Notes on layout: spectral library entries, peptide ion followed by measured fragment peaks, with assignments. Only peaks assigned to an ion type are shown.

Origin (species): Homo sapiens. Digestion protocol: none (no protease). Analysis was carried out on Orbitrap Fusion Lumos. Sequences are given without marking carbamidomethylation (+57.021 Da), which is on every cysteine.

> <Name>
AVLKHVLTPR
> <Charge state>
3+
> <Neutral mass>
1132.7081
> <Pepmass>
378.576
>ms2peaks
110.071 → 14 [immonium H],
143.118 → 38 [a2+],
171.112 → 6 [b2+],
175.118 → 5 [y1+],
209.139 → 7 [int(HV-CO)],
237.135 → 7 [int(HV)],
242.185 → 5 [int(LK)],
255.144 → 6 [y2-NH3+],
272.171 → 8 [y2+],
373.218 → 12 [y3+],
468.291 → 5 [y4-H2O+],
478.309 → 4 [int(VLKH)],
486.302 → 40 [y4+],
531.339 → 15 [b5-H2O+],
549.348 → 4 [b5+],
585.370 → 37 [y5+],
722.429 → 100 [y6+],
850.520 → 21 [y7+],
963.610 → 16 [y8+]
Assignment confidence: near certain